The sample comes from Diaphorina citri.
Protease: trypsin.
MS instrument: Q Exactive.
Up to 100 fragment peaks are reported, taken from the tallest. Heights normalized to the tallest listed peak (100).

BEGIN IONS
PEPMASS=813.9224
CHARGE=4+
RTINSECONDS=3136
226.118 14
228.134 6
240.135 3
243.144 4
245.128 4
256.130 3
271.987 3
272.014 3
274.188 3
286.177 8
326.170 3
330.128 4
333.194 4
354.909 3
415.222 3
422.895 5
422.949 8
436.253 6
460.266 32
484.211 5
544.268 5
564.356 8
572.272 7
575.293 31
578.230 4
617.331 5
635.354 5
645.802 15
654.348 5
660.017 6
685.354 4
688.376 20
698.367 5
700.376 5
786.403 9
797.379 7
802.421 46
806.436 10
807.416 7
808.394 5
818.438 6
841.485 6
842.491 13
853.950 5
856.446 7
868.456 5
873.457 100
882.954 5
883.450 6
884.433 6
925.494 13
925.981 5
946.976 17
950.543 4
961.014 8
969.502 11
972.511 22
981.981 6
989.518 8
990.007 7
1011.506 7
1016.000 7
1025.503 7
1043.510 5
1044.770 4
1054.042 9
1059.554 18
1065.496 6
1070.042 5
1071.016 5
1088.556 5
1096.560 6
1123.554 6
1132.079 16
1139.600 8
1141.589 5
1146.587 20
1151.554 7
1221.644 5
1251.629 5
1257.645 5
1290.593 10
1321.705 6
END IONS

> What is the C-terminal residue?
R = arginine.

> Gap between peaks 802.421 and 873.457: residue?
Here the gap is 71.036, a match for alanine (A) with its residue mass of 71.037.

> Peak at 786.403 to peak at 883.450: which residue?
The distance between the peaks is 97.047, which fits the residue mass of proline (P), 97.053.

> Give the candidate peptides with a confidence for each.
TIAEENKPGAPIKPFAANAGESSVANLDWVR (confident, 99%)

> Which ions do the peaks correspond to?
internal PGA (226.12) | internal NL (228.13) | internal NK (243.14) | internal PF (245.13) | y2 (274.19) | b3 (286.18) | internal AEE (330.13) | b4 (415.22) | internal PGAPI (436.25) | y3 (460.27) | b5 (544.27) | y4 (575.29) | b18 3+ (617.33) | b20 3+ (660.02) | y5 (688.38) | b7 (786.40) | y6 (802.42) | y7 (873.46) | b8 (883.45) | b18 2+ (925.49) | b19 2+ (961.01) | b20 2+ (989.52) | b10 (1011.51) | b21 2+ (1054.04) | y9 (1059.55) | b22-H2O 2+ (1088.56) | b23-H2O 2+ (1132.08) | y10 (1146.59) | b12 (1221.64)

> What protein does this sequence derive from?
Succinate dehydrogenase [ubiquinone] flavoprotein subunit, mitochondrial (LOC103524445, A0A3Q0IHL7), residues 467 to 497.

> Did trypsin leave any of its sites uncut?
The peptide contains none.

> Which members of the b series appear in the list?
b3, b4, b5, b7, b8, b10, b12, b18, b19, b20 and b21.

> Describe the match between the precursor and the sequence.
Calculated m/z: 813.9216; error: +0.9 ppm.